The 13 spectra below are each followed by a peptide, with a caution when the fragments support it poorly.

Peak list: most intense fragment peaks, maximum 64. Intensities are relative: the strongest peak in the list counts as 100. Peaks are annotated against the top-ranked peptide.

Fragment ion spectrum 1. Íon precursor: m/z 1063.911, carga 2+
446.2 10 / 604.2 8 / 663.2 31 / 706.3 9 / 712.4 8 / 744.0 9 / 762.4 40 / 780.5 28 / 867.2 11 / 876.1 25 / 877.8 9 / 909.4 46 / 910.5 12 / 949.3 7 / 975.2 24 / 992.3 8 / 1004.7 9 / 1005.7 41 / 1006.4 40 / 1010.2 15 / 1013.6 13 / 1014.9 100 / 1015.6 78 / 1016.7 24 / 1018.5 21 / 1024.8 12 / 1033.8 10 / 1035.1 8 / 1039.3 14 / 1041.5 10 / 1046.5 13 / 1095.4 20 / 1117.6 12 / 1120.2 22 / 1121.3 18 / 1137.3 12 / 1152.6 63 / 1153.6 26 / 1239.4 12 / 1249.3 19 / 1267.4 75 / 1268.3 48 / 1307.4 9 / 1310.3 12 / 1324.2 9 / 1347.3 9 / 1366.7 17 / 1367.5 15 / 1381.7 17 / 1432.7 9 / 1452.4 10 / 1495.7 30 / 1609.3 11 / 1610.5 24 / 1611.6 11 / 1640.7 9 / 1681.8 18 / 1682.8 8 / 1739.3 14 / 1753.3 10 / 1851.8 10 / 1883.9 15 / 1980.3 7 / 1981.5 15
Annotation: y6 at 780.5 | y7 at 909.4 | y8 at 1095.4 | y9 at 1152.6 | y10 at 1267.4 | y11 at 1366.7 | y12 at 1495.7 | y13 at 1610.5 | y14 at 1681.8 | y16++ at 1006.4 | b3 at 446.2 | b8 at 975.2 | b11 at 1347.3 | b13 at 1609.3 | b15 at 1851.8 | y15-H3PO4++ at 876.1 | b6-H3PO4 at 663.2 | b7-H3PO4 at 762.4 | b11-H3PO4 at 1249.3 | b14-H3PO4 at 1640.7 | a5 at 604.2 | precursor-H3PO4++ at 1014.9 | y7 M+1 at 910.5 | y9 M+1 at 1153.6 | y10 M+1 at 1268.3 | y13 M+1 at 1611.6 | y14 M+1 at 1682.8
Best match: DYS[Phospho]ADEVDGWEFDELEK (confident, 99%)

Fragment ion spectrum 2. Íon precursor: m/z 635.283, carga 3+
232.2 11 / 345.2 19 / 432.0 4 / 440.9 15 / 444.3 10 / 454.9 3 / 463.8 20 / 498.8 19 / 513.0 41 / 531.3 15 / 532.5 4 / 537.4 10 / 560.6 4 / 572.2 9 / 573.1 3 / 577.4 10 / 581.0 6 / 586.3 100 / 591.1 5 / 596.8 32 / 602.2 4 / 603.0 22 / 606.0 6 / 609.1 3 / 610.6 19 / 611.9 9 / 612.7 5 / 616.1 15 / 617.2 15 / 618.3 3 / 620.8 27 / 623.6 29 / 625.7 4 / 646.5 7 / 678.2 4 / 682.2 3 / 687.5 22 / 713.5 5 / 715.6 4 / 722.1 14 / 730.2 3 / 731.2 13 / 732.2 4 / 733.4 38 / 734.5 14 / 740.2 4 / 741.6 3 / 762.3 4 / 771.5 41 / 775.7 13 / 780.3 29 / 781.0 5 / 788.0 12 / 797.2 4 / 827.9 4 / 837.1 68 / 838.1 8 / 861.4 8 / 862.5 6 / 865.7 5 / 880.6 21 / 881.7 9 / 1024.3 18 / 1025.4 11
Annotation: y2 at 232.2 | y3 at 345.2 | y4 at 444.3 | y5 at 531.3 | y7 at 733.4 | y8++ at 440.9 | b7 at 861.4 | b8 at 1024.3 | b8++ at 513.0 | b9++ at 586.3 | b11++ at 687.5 | b13++ at 780.3 | b14++ at 837.1 | b8-H3PO4++ at 463.8 | b9-H3PO4++ at 537.4 | b10-H3PO4++ at 581.0 | b10-H2O++ at 620.8 | b11-H2O++ at 678.2 | b13-H2O++ at 771.5 | b14-H3PO4++ at 788.0 | b12++ or b13-H3PO4++ at 731.2 | precursor-H3PO4+++ at 603.0 | y7 M+1 at 734.5 | b8 M+1 at 1025.4
Best match: RHLS[Phospho]DDGYFSDSVLGR (confident, 98%)

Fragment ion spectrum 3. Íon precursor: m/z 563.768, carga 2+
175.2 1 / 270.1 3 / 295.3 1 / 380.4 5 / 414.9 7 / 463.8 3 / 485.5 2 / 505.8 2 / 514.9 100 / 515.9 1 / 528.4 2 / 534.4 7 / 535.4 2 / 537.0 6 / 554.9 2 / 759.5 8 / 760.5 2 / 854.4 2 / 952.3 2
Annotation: b8 at 952.3 | y2-H2O at 270.1 | b4 or y4 at 514.9
Best match: GDVY[Phospho]PVQLR (doubtful, 35%); else S[Phospho]LSPKPFDR (doubtful, 30%)

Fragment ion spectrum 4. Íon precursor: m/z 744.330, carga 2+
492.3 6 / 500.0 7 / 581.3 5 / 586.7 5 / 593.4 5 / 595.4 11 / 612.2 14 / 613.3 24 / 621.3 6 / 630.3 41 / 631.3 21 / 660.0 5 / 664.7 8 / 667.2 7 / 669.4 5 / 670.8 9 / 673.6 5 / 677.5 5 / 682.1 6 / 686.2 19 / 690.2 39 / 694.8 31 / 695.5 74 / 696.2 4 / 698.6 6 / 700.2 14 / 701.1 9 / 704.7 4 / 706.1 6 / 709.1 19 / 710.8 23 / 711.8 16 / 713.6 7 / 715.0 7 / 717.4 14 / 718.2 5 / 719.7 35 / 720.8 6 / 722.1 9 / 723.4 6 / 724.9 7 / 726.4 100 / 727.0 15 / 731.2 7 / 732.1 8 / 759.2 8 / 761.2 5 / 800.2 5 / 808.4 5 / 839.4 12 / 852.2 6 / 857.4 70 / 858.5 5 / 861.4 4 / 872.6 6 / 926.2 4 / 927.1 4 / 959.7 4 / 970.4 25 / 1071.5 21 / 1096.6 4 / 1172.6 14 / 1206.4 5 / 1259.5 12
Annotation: y4 at 492.3 | y6 at 690.2 | y7 at 857.4 | y8 at 970.4 | y9 at 1071.5 | y10 at 1172.6 | y10++ at 586.7 | y11 at 1259.5 | y11++ at 630.3 | y7-H3PO4 at 759.2 | y7-H2O at 839.4 | y11-H3PO4++ at 581.3 | b6-H2O at 613.3 | precursor-H3PO4++ at 695.5 | y7 M+1 at 858.5
Best match: DLSTTLS[Phospho]PTSEEK (confident, 98%)

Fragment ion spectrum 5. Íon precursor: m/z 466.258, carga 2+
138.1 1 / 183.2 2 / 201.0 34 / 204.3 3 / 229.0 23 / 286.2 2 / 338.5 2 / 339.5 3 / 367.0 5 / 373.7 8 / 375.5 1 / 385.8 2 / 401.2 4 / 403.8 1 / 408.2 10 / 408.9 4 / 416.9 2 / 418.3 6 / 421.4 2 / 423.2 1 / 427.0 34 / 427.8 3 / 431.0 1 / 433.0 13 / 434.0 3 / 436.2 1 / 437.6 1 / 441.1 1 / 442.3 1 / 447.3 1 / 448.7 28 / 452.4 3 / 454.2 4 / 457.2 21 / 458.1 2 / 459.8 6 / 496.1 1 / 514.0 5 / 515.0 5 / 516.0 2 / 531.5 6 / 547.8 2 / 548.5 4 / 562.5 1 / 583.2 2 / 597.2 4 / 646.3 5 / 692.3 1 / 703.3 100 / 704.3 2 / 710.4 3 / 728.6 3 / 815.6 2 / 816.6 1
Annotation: y2 at 204.3 | y4 at 418.3 | y5 at 531.5 | y6 at 646.3 | y7 at 703.3 | b2 at 229.0 | b7 at 728.6 | b6-H2O at 597.2 | b7-H2O at 710.4 | a2 at 201.0 | precursor-H2O++ at 457.2 | y7 M+1 at 704.3
Best match: DLGDLTLGK (confident, 99%)

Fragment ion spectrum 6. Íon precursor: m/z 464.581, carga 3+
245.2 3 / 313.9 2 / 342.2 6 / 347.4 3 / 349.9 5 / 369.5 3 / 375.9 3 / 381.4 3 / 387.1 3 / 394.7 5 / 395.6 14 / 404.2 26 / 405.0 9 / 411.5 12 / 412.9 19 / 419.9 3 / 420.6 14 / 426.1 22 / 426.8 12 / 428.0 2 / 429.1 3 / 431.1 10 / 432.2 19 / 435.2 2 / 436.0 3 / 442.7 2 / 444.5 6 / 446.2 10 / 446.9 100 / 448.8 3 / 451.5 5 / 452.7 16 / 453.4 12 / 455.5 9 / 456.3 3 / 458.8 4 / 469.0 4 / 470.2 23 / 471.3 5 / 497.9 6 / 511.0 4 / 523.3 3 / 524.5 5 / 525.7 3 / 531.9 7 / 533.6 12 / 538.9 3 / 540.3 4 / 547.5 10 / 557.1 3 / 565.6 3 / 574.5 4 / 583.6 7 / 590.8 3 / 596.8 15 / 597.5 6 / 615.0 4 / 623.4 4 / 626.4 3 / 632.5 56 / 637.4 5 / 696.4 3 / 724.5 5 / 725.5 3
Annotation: y4 at 470.2 | y7++ at 426.8 | y10++ at 547.5 | y11++ at 596.8 | y12++ at 632.5 | b6 at 540.3 | b9-H3PO4++ at 412.9 | b12-H3PO4++ at 574.5 | precursor-H3PO4+++ at 432.2 | y4 M+1 at 471.3
Best match: KAVVAAKSS[Phospho]PPEK (leaning, 75%); else KAVVAAKS[Phospho]SPPEK (doubtful, 25%)

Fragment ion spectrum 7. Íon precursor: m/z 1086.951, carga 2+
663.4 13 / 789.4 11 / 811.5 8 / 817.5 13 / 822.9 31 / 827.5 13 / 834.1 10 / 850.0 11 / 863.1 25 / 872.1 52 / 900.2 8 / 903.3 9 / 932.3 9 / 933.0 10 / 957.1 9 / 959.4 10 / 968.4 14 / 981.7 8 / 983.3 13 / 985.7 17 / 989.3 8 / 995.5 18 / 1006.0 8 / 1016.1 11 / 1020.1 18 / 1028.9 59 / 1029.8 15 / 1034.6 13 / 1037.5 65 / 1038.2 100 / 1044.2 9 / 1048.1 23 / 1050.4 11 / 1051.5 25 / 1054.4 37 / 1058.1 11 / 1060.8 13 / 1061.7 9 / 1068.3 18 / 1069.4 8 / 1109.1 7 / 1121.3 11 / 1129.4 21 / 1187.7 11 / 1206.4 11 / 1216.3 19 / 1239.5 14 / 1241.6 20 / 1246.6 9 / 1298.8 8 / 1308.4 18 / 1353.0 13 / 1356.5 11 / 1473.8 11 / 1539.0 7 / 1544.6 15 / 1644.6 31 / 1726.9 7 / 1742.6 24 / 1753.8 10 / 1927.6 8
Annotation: y8 at 932.3 | y11 at 1216.3 | y16 at 1742.6 | y16++ at 872.1 | y18++ at 957.1 | b12 at 1241.6 | b13 at 1356.5 | b16 at 1753.8 | b19++ at 1034.6 | y8-H3PO4 at 834.1 | y12-H3PO4 at 1246.6 | y16-H3PO4 at 1644.6 | y16-H3PO4++ at 822.9 | y19-H3PO4++ at 981.7 | b8-H2O at 811.5 | b17-H3PO4 at 1726.9 | precursor-H3PO4++ at 1038.2
Best match: IFGLPGDEKANVDDDS[Phospho]AQDS (leaning, 80%); else IFGLPGDEKANVDDDSAQDS[Phospho] (doubtful, 15%)

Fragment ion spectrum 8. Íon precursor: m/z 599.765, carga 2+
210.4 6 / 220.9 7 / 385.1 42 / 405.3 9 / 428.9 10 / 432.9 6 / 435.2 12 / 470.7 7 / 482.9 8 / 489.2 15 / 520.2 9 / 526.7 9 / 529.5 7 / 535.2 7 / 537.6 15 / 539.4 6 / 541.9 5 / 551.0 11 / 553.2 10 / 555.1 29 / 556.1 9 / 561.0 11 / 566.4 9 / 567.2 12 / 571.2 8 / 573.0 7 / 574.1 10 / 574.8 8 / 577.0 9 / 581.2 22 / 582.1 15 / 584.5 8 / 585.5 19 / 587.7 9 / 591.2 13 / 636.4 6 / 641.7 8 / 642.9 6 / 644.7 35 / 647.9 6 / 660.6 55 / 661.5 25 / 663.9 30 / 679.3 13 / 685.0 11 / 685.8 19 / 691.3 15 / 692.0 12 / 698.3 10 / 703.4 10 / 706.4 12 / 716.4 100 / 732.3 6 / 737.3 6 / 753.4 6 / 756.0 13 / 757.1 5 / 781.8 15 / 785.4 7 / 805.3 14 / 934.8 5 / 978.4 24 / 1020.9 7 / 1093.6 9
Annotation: y2 at 220.9 | y4 at 405.3 | y5 at 520.2 | y7 at 716.4 | b6 at 679.3 | b9 at 978.4 | b10 at 1093.6 | y7-H2O at 698.3 | b4-H3PO4 at 385.1 | precursor-H3PO4++ at 551.0
Best match: TTS[Phospho]LPVDAIDS (tentative, 55%); else TT[Phospho]SLPVDAIDS (doubtful, 20%); else T[Phospho]TSLPVDAIDS (doubtful, 20%)

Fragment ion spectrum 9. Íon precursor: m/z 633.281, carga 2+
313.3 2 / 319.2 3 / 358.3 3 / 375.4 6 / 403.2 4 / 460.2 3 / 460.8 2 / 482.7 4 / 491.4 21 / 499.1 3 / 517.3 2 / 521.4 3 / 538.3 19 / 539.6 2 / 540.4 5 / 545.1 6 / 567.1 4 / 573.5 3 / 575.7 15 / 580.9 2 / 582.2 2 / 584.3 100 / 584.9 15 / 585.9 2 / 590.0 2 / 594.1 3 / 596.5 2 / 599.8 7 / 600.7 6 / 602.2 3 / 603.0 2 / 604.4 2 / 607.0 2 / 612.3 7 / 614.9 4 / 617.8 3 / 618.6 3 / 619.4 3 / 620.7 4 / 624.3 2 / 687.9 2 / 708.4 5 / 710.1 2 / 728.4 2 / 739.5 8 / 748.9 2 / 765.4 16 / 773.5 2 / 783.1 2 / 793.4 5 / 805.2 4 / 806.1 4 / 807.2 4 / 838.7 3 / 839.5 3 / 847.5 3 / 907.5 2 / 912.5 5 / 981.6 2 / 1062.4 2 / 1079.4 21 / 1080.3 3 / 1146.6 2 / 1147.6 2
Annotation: y3 at 375.4 | y4 at 538.3 | y6 at 708.4 | y7 at 765.4 | y8 at 912.5 | y9 at 1079.4 | b7 at 728.4 | y3-NH3 at 358.3 | y9-H3PO4 at 981.6 | y9-H3PO4++ at 491.4 | b4-H3PO4 at 403.2 | b5-H3PO4 at 460.2 | b6-H3PO4 at 517.3 | b8-H3PO4 at 793.4 | b9-H3PO4 at 907.5 | precursor-H3PO4++ at 584.3 | precursor-H2O++ at 624.3 | y9 M+1 at 1080.3
Best match: SVS[Phospho]FGGIYNNK (confident, 99%)

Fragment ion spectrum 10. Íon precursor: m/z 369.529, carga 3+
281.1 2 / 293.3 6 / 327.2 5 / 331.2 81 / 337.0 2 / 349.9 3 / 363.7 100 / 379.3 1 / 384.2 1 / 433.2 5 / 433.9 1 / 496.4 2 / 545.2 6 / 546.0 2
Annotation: y6++ at 293.3 | y7++ at 349.9 | y8++ at 433.2 | y9+++ at 327.2 | b5-H2O++ at 281.1 | precursor-H2O+++ at 363.7
Best match: QLS[Phospho]LGGAKPR (fairly confident, 90%)

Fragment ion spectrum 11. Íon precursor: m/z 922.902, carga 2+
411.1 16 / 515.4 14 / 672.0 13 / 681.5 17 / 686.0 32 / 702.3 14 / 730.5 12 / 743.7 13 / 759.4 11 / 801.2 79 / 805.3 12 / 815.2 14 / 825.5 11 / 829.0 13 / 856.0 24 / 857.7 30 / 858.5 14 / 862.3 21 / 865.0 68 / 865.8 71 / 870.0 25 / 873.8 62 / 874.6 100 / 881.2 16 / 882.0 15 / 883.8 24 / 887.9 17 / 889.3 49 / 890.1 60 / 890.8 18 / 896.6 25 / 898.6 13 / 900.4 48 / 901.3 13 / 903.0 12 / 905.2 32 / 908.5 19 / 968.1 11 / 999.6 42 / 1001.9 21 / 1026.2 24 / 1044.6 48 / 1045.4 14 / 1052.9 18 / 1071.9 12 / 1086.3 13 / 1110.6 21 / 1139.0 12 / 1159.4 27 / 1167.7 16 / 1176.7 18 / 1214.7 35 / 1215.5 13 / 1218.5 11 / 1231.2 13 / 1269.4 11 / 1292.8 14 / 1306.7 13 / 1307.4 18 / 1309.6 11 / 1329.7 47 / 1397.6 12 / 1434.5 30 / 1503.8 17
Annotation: y3 at 411.1 | y6 at 801.2 | y7 at 900.4 | y8 at 999.6 | y10 at 1214.7 | y11 at 1329.7 | y14++ at 815.2 | b10 at 1044.6 | b11 at 1159.4 | b12 at 1306.7 | y9-NH3 at 1110.6 | b14-H3PO4 at 1503.8 | precursor-H3PO4++ at 873.8 | y7 M+1 at 901.3 | b10 M+1 at 1045.4 | y10 M+1 at 1215.5
Best match: SEADLDSQVVDFQS[Phospho]PK (confident, 99%)

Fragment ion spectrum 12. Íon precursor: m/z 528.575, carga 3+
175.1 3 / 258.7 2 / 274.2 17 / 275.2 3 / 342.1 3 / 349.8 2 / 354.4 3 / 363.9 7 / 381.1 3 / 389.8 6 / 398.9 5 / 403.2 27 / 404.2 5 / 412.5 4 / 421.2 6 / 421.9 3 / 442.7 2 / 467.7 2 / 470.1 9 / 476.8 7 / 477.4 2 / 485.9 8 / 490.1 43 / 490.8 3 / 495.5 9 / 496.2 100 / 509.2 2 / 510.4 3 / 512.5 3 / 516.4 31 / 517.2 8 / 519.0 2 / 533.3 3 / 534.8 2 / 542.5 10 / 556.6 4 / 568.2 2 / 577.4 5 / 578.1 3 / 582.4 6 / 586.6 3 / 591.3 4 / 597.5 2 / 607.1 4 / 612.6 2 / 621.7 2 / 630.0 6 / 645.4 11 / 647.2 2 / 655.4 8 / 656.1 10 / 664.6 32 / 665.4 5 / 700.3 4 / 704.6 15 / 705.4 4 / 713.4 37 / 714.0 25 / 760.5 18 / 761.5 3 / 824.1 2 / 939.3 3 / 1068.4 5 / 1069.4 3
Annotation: y1 at 175.1 | y2 at 274.2 | y3 at 403.2 | y4 at 516.4 | y4++ at 258.7 | y5 at 645.4 | y6 at 760.5 | y10++ at 630.0 | y11++ at 713.4 | b8 at 939.3 | b9 at 1068.4 | b9++ at 534.8 | b10++ at 591.3 | y11-H3PO4++ at 664.6 | y11-H2O++ at 704.6 | b7-H3PO4++ at 363.9 | b8-H3PO4++ at 421.2 | b9-H3PO4++ at 485.9 | b10-H3PO4++ at 542.5 | b11-H3PO4++ at 607.1 | b8++ or y11-H2O+++ at 470.1 | b11++ or b12-H3PO4++ at 656.1 | precursor-H3PO4+++ at 496.2 | y3 M+1 at 404.2 | y4 M+1 at 517.2 | y6 M+1 at 761.5 | b9 M+1 at 1069.4
Best match: SAS[Phospho]FHTLDELEVR (fairly confident, 95%)

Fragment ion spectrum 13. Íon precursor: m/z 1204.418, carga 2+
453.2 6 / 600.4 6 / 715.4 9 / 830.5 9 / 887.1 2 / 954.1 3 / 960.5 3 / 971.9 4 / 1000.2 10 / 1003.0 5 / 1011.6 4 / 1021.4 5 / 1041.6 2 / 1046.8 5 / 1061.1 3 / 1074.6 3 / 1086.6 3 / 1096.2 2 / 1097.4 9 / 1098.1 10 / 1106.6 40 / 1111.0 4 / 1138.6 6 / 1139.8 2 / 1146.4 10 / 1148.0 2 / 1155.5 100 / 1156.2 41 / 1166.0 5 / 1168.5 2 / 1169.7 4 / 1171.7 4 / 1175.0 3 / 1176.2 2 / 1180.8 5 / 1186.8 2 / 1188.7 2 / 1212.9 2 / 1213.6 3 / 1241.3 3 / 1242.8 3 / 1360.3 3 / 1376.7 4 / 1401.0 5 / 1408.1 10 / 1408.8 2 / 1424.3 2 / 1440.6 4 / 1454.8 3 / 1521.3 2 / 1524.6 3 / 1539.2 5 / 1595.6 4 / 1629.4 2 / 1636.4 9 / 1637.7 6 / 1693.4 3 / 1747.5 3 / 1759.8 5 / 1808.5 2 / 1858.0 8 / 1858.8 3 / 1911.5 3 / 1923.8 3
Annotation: y3 at 453.2 | y4 at 600.4 | y5 at 715.4 | y6 at 830.5 | y9 at 1241.3 | y10 at 1408.1 | y11 at 1521.3 | y12 at 1636.4 | b9 at 1000.2 | b14 at 1693.4 | b15 at 1808.5 | y13-H2O at 1747.5 | y15-H3PO4 at 1911.5 | b14-H3PO4 at 1595.6 | precursor-H3PO4++ at 1155.5
Best match: GIVEDEEDLS[Phospho]S[Phospho]DEDDFYDR (confident, 99%)

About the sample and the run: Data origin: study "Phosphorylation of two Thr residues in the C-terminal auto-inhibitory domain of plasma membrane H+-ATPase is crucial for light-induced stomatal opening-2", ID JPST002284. Taxonomy: Arabidopsis thaliana. Phosphoproteome analysis of Arabidopsis guard cell protoplasts from wild type and phot1-5 phot2-1 mutant, kept under red light with or without a blue light pulse. The aim is to find which H+-ATPase sites are phosphorylated in response to blue light in a phototropin-dependent way. Guard cell protoplasts, TCA precipitation, urea lysis, reduction/alkylation, Lys-C/trypsin digestion, HAMMOC titania phosphopeptide enrichment, nanoLC C18 (80 min gradient), LTQ-Orbitrap DDA. For digestion, trypsin was used. Measurements were performed with LTQ Orbitrap as the instrument. The fragment scans are low resolution (about ±0.5 m/z).